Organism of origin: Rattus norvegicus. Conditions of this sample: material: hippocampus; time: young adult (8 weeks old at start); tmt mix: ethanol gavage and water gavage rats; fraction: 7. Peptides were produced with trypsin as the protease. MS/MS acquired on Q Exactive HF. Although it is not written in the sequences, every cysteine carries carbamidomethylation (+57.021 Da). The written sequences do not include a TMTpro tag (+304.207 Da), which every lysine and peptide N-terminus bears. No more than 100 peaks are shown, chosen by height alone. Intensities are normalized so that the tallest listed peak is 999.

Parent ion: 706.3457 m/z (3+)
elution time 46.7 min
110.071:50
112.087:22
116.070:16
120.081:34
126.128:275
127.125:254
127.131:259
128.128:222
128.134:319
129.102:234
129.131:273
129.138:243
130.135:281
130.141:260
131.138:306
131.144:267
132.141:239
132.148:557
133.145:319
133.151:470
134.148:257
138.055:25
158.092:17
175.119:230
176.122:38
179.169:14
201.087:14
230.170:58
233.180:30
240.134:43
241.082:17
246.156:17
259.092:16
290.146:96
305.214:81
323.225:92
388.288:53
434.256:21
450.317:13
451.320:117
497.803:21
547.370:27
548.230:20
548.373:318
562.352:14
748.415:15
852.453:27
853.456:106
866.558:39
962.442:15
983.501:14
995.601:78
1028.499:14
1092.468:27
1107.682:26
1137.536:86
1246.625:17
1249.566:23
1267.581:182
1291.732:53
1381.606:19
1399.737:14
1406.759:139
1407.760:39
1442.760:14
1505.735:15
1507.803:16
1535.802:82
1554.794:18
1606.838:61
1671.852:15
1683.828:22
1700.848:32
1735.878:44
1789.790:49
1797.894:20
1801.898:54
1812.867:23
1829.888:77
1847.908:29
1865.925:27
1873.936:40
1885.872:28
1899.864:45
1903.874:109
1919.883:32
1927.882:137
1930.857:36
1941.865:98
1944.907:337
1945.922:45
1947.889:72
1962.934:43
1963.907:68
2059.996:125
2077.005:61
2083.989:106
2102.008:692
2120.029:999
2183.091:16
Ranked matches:
#1 FREDEGFVREEEDR (0.90)
Mods: only the fixed ones
Monoisotopic mass: 2116.0146 Da
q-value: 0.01
Measured neutral mass: 2116.015 Da
Matched peaks:
112.087,R-NH3 immonium
120.081,F immonium
126.128,reporter
127.125,reporter
127.131,reporter
128.128,reporter
128.134,reporter
129.131,reporter
129.138,reporter
130.135,reporter
130.141,reporter
131.138,reporter
131.144,reporter
132.141,reporter
132.148,reporter
133.145,reporter
133.151,reporter
134.148,reporter
158.092,y1-NH3
175.119,y1
176.122,y1+i
290.146,y2
305.214,tag ion
548.230,y4
852.453,b4